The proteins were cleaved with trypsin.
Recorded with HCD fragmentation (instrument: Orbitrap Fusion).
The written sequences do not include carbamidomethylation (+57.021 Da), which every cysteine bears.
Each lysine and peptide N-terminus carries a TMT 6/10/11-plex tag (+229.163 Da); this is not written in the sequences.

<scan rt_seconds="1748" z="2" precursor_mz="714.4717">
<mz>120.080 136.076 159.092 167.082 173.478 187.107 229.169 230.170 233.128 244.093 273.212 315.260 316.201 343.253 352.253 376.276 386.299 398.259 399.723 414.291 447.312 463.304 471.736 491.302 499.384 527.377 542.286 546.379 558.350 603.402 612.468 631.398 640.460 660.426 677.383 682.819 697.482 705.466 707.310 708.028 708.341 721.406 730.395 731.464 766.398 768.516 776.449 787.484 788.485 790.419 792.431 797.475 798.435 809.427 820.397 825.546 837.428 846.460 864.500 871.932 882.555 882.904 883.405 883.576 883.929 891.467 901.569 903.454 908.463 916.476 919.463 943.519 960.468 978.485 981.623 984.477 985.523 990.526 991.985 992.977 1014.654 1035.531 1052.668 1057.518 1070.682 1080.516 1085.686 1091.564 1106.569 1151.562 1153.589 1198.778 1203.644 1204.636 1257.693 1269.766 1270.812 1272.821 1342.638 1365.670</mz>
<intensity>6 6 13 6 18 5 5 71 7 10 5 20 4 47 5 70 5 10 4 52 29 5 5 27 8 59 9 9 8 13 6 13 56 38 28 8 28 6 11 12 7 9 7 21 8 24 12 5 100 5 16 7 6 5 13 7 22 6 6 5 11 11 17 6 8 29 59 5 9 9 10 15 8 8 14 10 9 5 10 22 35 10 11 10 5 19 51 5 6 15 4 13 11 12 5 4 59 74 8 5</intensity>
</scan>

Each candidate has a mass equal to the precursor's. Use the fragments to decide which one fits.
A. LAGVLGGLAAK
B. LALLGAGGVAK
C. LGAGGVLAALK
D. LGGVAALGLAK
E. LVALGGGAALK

Answer: B (LALLGAGGVAK).

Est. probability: 99%
Fragment assignments:
y(7)	788.49
whole tag	230.17
y(1)	376.28
b(3)	527.38
y(8)	901.57
b(4)	640.46
b(2)	414.29
y(10)	1085.69
b(1)	343.25
y(5)	660.43
y(9)	1014.65
y(2)	447.31
b(5)	697.48
b(6)	768.52
y(6)	731.46
a(1)	315.26
b(9)	981.62
y(4)	603.40
b(10)	1052.67
b(8)	882.56
y(3)	546.38
a(3)	499.38
b(7)	825.55
a(4)	612.47
precursor-H2O^2	705.47
a(2)	386.30